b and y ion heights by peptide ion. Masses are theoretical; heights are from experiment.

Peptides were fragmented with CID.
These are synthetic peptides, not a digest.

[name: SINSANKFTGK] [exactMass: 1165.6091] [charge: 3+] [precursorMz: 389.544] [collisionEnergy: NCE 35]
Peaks
201.12	8 b2
426.73	3 y8^2
483.75	100 y9^2
540.30	2 y10^2

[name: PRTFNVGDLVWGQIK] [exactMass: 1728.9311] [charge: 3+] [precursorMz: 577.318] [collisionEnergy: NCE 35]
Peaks
254.16	1 b2
260.20	2 y2
316.18	6 y5^2
358.20	4 b6^2
365.72	8 y6^2
386.71	2 b7^2
388.26	3 y3
422.26	3 y7^2
444.22	12 b8^2
445.28	43 y4
479.77	2 y8^2
500.76	43 b9^2
502.28	2 b4
508.28	3 y9^2
550.30	65 b10^2
557.82	2 y10^2
614.84	2 y11^2
616.32	5 b5
631.36	100 y5
643.34	48 b11^2
671.85	7 b12^2
715.39	5 b6
730.42	29 y6
735.88	5 b13^2
772.41	2 b7
792.42	26 b14^2
843.51	4 y7
887.44	6 b8
958.54	3 y8
1000.52	9 b9
1015.56	4 y9
1099.59	4 b10

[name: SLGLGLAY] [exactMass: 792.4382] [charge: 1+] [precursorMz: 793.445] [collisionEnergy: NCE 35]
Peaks
253.12	4 y2
258.14	1 b3
366.20	3 y3
371.23	3 b4
423.22	5 y4
428.25	7 b5
536.31	8 y5
541.33	52 b6
593.33	44 y6
612.37	100 b7

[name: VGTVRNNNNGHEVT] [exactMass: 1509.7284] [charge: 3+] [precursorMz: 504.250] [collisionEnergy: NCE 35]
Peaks
157.10	3 b2
219.13	3 y2
258.14	3 b3
385.68	1 y7^2
428.23	6 b8^2
485.24	10 y4
542.26	9 y5
577.77	15 y10^2
582.29	3 b11^2
627.36	25 b6
646.81	27 b12^2
656.30	10 y6
677.83	73 y12^2
696.34	100 b13^2
706.34	85 y13^2

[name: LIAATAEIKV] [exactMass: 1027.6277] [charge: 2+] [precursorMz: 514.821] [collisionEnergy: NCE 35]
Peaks
227.18	24 b2
246.18	11 y2
298.21	25 b3
359.27	6 y3
366.22	2 y7^2
369.25	15 b4
401.74	5 y8^2
456.28	56 b9^2
458.28	11 y9^2
470.30	17 b5
488.31	10 y4
541.33	6 b6
559.34	8 y5
660.39	18 y6
670.38	10 b7
731.43	14 y7
783.46	38 b8
802.47	100 y8
911.56	18 b9
915.55	3 y9

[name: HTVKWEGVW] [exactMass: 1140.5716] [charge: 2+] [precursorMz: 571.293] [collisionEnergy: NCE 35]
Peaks
205.10	30 y1
239.11	30 b2
304.17	7 y2
326.68	9 b5^2
338.18	7 b3
361.19	5 y3
391.20	7 b6^2
419.71	5 b7^2
452.24	5 y7^2
466.28	14 b4
469.25	100 b8^2
490.23	2 y4
652.36	5 b5
676.31	9 y5
781.40	18 b6
804.40	14 y6
838.42	9 b7
903.47	41 y7
937.49	48 b8
1004.52	32 y8

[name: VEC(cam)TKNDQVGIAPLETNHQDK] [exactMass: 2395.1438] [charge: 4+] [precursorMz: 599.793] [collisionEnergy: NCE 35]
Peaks
229.12	5 b2
389.15	3 b3
390.20	2 y3
424.18	2 b7^2
474.58	2 y13^3
488.21	8 b8^2
490.20	1 b4
537.75	11 b9^2
541.27	12 y9^2
566.26	1 b10^2
576.79	9 y10^2
593.63	2 y16^3
622.80	2 b11^2
633.33	5 y11^2
636.33	3 y17^3
658.32	1 b12^2
661.84	58 y12^2
670.01	13 y18^3
711.37	16 y13^2
712.34	5 b19^3
723.35	100 y19^3
742.35	1 y6
766.37	10 y20^3
775.40	2 y14^2
975.42	3 b8
1081.53	2 y9